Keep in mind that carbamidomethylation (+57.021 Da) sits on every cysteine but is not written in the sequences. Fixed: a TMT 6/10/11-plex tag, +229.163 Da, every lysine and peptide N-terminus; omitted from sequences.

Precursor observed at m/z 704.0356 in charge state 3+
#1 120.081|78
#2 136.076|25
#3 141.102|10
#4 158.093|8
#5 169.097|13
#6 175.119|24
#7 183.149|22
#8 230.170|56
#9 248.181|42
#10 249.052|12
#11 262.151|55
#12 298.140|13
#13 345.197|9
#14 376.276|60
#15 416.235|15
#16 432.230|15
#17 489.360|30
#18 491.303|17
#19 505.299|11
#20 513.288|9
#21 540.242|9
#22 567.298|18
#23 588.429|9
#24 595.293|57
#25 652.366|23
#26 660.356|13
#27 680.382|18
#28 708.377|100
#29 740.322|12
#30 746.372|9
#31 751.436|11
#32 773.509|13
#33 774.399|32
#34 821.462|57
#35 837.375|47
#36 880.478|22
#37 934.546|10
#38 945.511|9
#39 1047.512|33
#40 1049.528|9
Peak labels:
136.076	Y immonium
141.102	int. PA-CO
158.093	y1-NH3
169.097	int. PA
175.119	y1
230.170	cleaved tag
262.151	y2
298.140	int. PAE
345.197	b1
432.230	b2
540.242	y4
567.298	a3
595.293	b3
680.382	a4
708.377	b4
740.322	y6
821.462	b5
837.375	y7
934.546	b6
1047.512	y9
Sequence: DSYLILEPLPAEYDSR, 99%
Molecular formula: C93[13C]4H149N20[15N]O31 | Calculated monoisotopic mass: 2109.0833 Da | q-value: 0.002 | Order taken from the database: P8-L9, A11-E12, Y13-D14

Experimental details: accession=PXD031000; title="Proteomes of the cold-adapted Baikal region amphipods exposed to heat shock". The study compares the proteome response to acute heat shock in three amphipod species, two cold-adapted endemics and one widespread Holarctic species. Animals acclimated at 6 °C were exposed to 24.6 °C or kept at 6 °C for 24 h, with additional pre-exposure controls and a pooled reference, multiplexed by TMT 10-plex labelling. Sample details: organism: Eulimnogammarus cyaneus; material: whole body; mixed conditions: heat shock (24.6 °C, 24 h), control 6 °C before and after exposition, pooled reference. The digesting enzyme was trypsin. Recorded on Q Exactive. Fragments with a clear isotope pattern were recalculated as singly charged ions.